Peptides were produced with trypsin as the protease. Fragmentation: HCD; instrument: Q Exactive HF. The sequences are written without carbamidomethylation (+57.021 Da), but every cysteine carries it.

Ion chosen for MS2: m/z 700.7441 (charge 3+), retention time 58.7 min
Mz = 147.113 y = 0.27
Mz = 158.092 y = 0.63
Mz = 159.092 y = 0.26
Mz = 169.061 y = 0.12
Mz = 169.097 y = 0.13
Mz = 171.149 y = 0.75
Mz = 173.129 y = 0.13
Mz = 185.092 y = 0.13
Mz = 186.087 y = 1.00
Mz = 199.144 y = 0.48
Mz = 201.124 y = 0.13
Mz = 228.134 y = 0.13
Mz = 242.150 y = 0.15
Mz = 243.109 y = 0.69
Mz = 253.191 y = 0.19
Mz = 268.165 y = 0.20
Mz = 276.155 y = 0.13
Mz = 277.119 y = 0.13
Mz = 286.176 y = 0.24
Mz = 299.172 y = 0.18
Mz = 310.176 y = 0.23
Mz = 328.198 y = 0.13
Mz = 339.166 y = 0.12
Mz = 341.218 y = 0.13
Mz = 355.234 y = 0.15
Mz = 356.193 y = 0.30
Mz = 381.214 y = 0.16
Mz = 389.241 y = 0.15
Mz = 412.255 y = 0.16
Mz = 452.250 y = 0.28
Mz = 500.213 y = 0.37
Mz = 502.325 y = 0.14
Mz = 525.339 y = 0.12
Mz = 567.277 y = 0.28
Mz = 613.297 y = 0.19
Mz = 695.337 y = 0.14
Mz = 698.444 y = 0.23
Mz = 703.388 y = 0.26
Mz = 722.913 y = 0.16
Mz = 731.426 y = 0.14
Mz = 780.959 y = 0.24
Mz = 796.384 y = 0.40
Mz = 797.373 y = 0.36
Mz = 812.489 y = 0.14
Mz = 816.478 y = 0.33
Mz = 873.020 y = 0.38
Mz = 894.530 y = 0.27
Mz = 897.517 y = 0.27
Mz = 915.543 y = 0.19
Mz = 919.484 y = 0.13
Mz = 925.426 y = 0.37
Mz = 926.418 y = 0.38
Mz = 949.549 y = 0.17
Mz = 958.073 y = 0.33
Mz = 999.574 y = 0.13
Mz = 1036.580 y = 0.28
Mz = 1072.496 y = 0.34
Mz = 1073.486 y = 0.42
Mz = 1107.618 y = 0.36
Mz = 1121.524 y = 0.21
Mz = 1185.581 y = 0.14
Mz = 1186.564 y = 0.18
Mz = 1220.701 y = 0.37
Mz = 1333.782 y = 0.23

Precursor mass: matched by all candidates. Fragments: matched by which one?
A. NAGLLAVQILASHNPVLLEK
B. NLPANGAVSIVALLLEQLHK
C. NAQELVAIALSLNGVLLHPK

Which one? A, NAGLLAVQILASHNPVLLEK. Per candidate, the matched b and y ions number 19 for A, 6 for B and 3 for C.

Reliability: 0.99
Assignments:
186.087	b2
243.109	b3
158.092	a2
873.020	y16^2+
1220.701	y11
1107.618	y10
958.073	y18^2+
816.478	y15^2+
356.193	b4
452.250	b5-17
1036.580	y9
147.113	y1
780.959	y14^2+
698.444	y6
1333.782	y12
299.172	AVQ internal
949.549	y8
412.255	LAVQ internal
722.913	y13-17^2+
389.241	y3
242.150	QI internal
355.234	QIL internal
812.489	y7
731.426	y13^2+
502.325	y4
276.155	y2
341.218	VQI internal
328.198	a4
228.134	VQ internal
339.166	b4-17
169.061	b2-17